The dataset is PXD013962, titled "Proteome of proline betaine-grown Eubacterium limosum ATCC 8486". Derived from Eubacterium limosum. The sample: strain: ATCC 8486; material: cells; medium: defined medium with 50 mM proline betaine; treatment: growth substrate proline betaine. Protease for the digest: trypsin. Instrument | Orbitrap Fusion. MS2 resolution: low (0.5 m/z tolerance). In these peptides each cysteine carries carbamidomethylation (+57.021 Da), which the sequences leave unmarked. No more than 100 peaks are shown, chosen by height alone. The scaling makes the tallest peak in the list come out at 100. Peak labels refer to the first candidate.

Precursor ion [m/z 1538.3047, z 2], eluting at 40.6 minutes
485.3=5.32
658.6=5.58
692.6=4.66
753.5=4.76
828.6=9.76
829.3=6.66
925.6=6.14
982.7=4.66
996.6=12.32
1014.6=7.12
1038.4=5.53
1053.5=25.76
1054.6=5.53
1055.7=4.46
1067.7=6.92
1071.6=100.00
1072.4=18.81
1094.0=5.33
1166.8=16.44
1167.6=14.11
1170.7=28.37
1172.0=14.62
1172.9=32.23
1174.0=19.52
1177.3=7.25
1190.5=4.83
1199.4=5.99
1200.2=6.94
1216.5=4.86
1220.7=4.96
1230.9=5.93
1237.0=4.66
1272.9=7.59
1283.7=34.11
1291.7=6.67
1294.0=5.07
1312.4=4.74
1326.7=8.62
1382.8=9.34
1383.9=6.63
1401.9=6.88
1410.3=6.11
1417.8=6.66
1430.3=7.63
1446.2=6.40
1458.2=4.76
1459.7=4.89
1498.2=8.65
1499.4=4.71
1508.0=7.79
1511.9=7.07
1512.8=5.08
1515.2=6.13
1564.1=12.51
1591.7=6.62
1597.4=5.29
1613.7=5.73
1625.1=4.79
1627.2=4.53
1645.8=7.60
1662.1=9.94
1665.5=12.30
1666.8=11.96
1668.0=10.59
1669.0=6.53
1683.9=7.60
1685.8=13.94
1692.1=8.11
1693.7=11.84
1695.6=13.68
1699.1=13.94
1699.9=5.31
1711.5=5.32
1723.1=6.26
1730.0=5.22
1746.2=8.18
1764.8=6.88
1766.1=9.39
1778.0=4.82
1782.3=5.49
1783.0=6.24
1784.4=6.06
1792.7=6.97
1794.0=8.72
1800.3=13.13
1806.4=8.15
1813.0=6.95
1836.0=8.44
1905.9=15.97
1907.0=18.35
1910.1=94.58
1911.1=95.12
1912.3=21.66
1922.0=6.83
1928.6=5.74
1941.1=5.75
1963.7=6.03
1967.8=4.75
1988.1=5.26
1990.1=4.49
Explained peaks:
- y4, 485.3
- y9, 1014.6
- y10 +G, 1071.6
- y11 +V, 1170.7
- y12 +I, 1283.7
- y13 +V, 1382.8
- y14 +E, 1511.9
- y16 +DW, 1813.0
- y17 +P, 1910.1
- b10, 982.7
- b11 +A, 1053.5
- b12 +L, 1166.8
- b16, 1693.7
- b18 +VI, 1905.9
- y9-18, 996.6
- b19-17, 1988.1
- y10 13C, 1072.4
- b12 13C, 1167.6
- y13 13C, 1383.9
- y14 13C, 1512.8
- b18 13C, 1907.0
- y17 13C, 1911.1
Best match: VAVLQGDVAEALPDWEVIVGPTEAMQIPK
Confidence: good
Modified residues: none; Mass error: -1.6 ppm; Intensity explained: 47%; Cleavages seen: 11 of 28; Observed mass: 3074.595 Da; Order not shown by the fragments: V1-E10, D14-W15, P21-M25, Q26-K29